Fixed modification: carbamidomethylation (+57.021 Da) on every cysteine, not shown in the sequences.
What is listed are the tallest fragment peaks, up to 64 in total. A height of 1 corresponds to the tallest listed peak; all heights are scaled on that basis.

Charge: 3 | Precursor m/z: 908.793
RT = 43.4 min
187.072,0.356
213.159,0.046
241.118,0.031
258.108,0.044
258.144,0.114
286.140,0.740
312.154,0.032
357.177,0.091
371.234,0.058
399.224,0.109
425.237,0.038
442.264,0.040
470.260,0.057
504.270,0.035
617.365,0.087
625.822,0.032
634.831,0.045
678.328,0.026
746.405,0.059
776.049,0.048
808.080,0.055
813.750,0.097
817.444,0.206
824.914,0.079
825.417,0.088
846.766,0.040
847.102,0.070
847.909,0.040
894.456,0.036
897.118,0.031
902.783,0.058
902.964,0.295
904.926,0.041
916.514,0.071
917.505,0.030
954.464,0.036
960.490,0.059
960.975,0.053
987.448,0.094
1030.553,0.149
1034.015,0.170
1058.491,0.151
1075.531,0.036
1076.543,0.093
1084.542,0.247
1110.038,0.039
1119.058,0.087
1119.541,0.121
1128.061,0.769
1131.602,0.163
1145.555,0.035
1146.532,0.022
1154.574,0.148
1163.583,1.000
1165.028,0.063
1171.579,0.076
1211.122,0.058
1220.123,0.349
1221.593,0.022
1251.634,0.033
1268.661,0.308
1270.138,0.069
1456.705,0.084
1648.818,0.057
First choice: GEVIASTFDRPPADHTNVAELSIER
P(correct): 99%
Molecular formula: C117H186N34O41
Monoisotopic mass: 2723.3515 Da
Backbone bonds with an ion: 19 of 24
Protein match: Transcription termination factor Rho (rho, Q0RD98)
Neutral mass: 2723.357 Da
Peak labels:
b2	187.072
VI internal	213.159
a3	258.144
b3	286.140
b4	399.224
a5	442.264
b5	470.260
y4	504.270
y5	617.365
y11-H2O^2+	625.822
y11^2+	634.831
y6	746.405
y22^3+	813.750
y7	817.444
y15^2+	824.914
y15^2+ iso1	825.417
y23^3+	846.766
y23^3+ iso1	847.102
b16^2+	847.909
y16-NH3^2+	894.456
p-H2O^3+	902.783
y16^2+	902.964
b17^2+	904.926
y8	916.514
b18^2+	954.464
y17^2+	960.490
y9	1030.553
y18^2+	1034.015
y19-H2O^2+	1075.531
b10	1076.543
y19^2+	1084.542
y20-H2O^2+	1119.058
y20-NH3^2+	1119.541
y20^2+	1128.061
y10	1131.602
b22-H2O^2+	1145.555
b22^2+	1154.574
y21^2+	1163.583
b23^2+	1211.122
y22^2+	1220.123
y11-NH3	1251.634
y11	1268.661
b14	1456.705
y15	1648.818

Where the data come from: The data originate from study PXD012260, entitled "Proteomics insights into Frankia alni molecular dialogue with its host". The sample analysed here came from Frankia alni ACN14a. The proteins were cleaved with trypsin. Source instrument: Q Exactive.